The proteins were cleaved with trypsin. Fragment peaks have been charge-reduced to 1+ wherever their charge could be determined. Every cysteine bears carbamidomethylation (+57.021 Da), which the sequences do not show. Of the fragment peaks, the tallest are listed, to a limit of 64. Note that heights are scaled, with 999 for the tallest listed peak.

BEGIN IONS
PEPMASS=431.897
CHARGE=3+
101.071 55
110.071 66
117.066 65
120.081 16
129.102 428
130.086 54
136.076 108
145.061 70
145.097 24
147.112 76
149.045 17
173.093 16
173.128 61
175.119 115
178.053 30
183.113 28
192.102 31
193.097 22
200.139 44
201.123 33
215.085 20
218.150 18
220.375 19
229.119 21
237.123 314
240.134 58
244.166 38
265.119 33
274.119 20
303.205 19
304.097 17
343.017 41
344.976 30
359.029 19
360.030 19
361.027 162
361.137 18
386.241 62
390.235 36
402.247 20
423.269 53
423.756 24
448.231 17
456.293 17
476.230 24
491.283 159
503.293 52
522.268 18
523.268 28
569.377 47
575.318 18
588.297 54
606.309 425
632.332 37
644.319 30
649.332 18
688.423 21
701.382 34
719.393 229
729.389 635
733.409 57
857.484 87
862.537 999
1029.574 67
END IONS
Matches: {"TYTAKPETVQR": "99%"}
Modified residues: none
Bonds covered: 7 of 10
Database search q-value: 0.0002
Residues whose order the peaks leave open: T1-Y2, T3-A4, V9-Q10
Interpreted peaks: y1 at 175.12 | y3 at 402.25 | y4 at 503.29 | y5 at 632.33 | y6 at 729.39 | y7 at 857.48 | y9 at 1029.57 | b2 at 265.12 | a2 at 237.12 | Imm-Q at 101.07 | Imm-Y at 136.08